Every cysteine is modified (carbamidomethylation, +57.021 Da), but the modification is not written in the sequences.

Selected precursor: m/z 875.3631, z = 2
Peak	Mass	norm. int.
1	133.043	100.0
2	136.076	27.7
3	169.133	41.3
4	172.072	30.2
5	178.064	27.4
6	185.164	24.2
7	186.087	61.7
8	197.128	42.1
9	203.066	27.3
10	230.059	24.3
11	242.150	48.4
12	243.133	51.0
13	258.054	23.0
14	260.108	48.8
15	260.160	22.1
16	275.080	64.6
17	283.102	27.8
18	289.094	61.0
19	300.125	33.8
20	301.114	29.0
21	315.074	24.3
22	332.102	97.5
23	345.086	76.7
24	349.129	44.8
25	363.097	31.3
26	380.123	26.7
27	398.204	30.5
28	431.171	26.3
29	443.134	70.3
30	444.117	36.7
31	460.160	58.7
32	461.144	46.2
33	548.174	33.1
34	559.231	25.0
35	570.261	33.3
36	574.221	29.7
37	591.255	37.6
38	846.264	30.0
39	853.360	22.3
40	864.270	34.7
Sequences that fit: {"DSCQGDSGGPVVCNGQL": "high, 90%"}
Mods: only the fixed ones
Monoisotopic mass: 1748.7094 Da
Mass error: +1.3 ppm
Intensity explained: 48%
Bond coverage: 6 of 16
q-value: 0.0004
Source protein: Trypsin (P00761)
Protein positions: 179-195
Organism: Sus scrofa
Observed mass: 1748.712 Da
Termini: one end was not made by the enzyme
Order not shown by the fragments: D1-S2, Q4-G5, D6-G9, P10-V12, C13-G15, Q16-L17
Peak identities: 260.160 [y_2] | 591.255 [y_5] | 203.066 [b_2] | 363.097 [b_3] | 548.174 [b_5] | 864.270 [b_9] | 242.150 [y_2-H2O] | 243.133 [y_2-NH3] | 574.221 [y_5-NH3] | 345.086 [b_3-H2O] | 846.264 [b_9-H2O] | 301.114 [int. QGD] | 332.102 [int. CNG] | 431.171 [int. VCNG] | 460.160 [int. CNGQ] | 461.144 [int. CQGD] | 133.043 [Imm-C(cam)]

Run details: The proteins were cleaved with trypsin. Acquisition details: instrument Q Exactive HF, fragmentation HCD.